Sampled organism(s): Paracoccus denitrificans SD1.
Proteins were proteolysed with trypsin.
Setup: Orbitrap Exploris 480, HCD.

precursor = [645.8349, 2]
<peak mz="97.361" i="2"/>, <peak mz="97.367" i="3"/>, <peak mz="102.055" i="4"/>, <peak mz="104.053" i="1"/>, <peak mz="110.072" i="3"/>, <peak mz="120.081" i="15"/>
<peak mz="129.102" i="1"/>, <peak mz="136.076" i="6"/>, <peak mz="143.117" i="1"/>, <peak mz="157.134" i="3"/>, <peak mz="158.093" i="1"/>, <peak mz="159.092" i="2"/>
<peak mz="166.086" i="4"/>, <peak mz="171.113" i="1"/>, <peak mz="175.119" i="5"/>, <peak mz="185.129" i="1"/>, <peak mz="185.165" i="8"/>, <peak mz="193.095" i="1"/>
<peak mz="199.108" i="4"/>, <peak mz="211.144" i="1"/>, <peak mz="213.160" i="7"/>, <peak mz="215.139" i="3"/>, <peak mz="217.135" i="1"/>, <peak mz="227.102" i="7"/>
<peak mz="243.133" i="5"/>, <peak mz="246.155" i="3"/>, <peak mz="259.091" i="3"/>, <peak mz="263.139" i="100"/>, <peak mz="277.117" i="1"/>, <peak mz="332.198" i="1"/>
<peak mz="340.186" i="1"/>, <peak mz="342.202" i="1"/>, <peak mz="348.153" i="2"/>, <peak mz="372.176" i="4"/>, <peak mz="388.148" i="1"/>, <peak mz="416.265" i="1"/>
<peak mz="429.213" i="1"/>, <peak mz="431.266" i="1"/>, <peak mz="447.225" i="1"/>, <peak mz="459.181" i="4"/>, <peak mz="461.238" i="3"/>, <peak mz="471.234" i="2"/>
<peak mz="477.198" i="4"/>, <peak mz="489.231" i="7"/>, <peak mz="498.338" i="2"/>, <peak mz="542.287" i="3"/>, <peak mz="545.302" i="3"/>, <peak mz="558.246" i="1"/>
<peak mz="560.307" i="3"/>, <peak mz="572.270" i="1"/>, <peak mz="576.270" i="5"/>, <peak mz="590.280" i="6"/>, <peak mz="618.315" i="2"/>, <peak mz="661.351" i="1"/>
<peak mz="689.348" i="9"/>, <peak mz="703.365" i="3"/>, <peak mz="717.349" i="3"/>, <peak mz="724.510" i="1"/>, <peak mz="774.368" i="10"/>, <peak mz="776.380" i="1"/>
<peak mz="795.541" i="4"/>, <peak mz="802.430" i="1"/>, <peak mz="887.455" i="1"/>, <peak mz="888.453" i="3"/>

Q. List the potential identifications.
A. VLEEFAIPEPF (very high)

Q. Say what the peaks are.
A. 102.055 (imm(E)); 120.081 (imm(F)); 157.134 (AI-CO internal); 166.086 (y1); 185.129 (AI internal); 185.165 (a2); 199.108 (PE-CO internal); 211.144 (IP internal); 213.160 (b2); 215.139 (LE-CO internal); 227.102 (PE internal); 243.133 (LE internal); 259.091 (EE internal); 263.139 (y2); 277.117 (EF internal); 332.198 (FAI internal); 340.186 (IPE internal); 342.202 (b3); 348.153 (EFA internal); 372.176 (LEE internal); 461.238 (EFAI internal); 477.198 (EEFA internal); 489.231 (y4); 618.315 (b5); 661.351 (a6); 689.348 (b6); 802.430 (b7)